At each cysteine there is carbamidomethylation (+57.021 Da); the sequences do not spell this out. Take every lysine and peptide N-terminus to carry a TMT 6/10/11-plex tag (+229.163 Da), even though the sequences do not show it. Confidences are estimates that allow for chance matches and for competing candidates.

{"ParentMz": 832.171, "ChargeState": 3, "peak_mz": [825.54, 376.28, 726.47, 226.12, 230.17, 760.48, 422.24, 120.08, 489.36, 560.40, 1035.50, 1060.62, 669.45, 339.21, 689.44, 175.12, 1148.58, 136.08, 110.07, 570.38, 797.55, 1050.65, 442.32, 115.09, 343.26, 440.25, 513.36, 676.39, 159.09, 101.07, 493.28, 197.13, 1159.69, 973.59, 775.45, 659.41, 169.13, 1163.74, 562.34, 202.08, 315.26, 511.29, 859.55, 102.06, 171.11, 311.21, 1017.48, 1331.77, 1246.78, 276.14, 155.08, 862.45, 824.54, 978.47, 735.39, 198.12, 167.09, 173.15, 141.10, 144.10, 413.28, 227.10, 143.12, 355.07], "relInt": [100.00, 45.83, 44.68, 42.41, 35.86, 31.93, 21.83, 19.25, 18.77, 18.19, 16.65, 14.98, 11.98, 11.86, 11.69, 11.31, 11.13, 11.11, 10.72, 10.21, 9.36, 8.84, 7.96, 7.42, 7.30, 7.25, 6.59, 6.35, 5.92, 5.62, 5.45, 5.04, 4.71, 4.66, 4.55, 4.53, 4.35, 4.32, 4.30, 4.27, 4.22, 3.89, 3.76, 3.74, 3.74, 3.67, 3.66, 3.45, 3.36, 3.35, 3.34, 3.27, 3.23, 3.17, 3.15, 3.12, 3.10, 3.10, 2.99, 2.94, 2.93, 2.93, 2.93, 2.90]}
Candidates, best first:
* IVAGVGVPQITAVSNVAEALK: 0.99
PTMs: only the fixed ones; Elemental formula: C107[13C]8H198N26[15N]2O32; Calculated mass: 2493.4936 Da; Share of listed intensity explained: 73%; Bonds covered: 18 of 20; Protein: Inosine-5'-monophosphate dehydrogenase (guaB, Q0KA41)
Annotation: y1 376.28 | y2 489.36 | y3 560.40 | y4 689.44 | y5 760.48 | y6 859.55 | y7 973.59 | y8 1060.62 | y9 1159.69 | b1 343.26 | b2 442.32 | b3 513.36 | b4 570.38 | b5 669.45 | b6 726.47 | b7 825.54 | b9 1050.65 | b10 1163.74 | b11-H2O 1246.78 | a1 315.26 | a7 797.55 | int. VA-CO 143.12 | int. VP-CO 169.13 | int. VA 171.11 | int. VP 197.13 | int. PQ-CO 198.12 | int. SN 202.08 | int. PQ 226.12 | int. PQI 339.21 | int. PQIT 440.25 | int. PQITA 511.29 | imm Q 101.07 | imm E 102.06 | cleaved tag 230.17

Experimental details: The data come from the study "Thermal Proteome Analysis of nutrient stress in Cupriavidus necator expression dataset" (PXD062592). Sample species: Cupriavidus necator H16. Recorded for this sample: strain: H16; material: cells. Proteolytic enzyme: trypsin. Spectra were acquired on Q Exactive. The peak lists were processed by MaxQuant, which moves fragments of known charge to their 1+ m/z.